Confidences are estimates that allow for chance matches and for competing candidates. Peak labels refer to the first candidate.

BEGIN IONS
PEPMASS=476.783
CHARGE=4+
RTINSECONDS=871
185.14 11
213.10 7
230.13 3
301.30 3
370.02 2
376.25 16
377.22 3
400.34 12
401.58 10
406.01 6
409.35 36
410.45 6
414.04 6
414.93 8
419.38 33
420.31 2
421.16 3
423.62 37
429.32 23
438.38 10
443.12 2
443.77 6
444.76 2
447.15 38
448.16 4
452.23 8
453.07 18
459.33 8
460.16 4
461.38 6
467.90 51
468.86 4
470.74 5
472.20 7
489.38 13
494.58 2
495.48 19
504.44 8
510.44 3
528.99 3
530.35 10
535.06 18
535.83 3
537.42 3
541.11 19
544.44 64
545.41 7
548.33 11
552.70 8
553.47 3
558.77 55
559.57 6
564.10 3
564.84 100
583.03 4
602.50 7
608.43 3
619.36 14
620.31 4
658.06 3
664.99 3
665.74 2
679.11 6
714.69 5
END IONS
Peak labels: y1+ +K[TMT6plex] at 376.25, y3+ +AT at 548.33, y4+ +A at 619.36, y10+++ at 495.48, y11+++ +H at 541.11, y12+++ +A at 564.84, b2+ +VI at 213.10, b4+ +AH at 421.16, b8++ at 544.44, b10+++ +PT at 429.32, b11+++ +A at 453.07, y3-H2O+ at 530.35, a2+ at 185.14, y1+ 13C at 377.22, y4+ 13C at 620.31
Putative peptide: VIAHGK[TMT6plex]DHPTAATK[TMT6plex]
Certainty: near certain, 99%
Runners-up: none
Mods: a TMT 6/10/11-plex tag on K6 and a TMT 6/10/11-plex tag on K14
Bond coverage: 7 of 13
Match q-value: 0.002
Source protein: Pyruvate carboxylase, mitochondrial (PC, P11498)
Protein positions: 429-442
Neutral mass: 1903.103 Da
Residues whose order the peaks leave open: V1-I2, G5-H8, P9-T10, A12-T13

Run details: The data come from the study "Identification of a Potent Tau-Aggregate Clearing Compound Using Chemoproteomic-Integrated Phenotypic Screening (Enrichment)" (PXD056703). The sample comes from Homo sapiens. Chemoproteomic target identification for a tau-aggregate clearing compound: SH-SY5Y cells were treated with photoaffinity/alkyne probe compounds with or without excess competitor compound, and probe-labelled proteins were enriched and quantified by TMT multiplexing. The study aims to find the protein targets (e.g. ER thioredoxin-domain proteins) that mediate tau aggregate clearance. Sample details: strain: SH-SY5Y; material: cell lysate; extract: streptavidin enrichment of probe-labelled proteins. Proteolysis: trypsin. The instrument in this experiment was Orbitrap Fusion Lumos; ions were fragmented by CID. Low-resolution MS/MS; allow 0.5 m/z on fragment masses.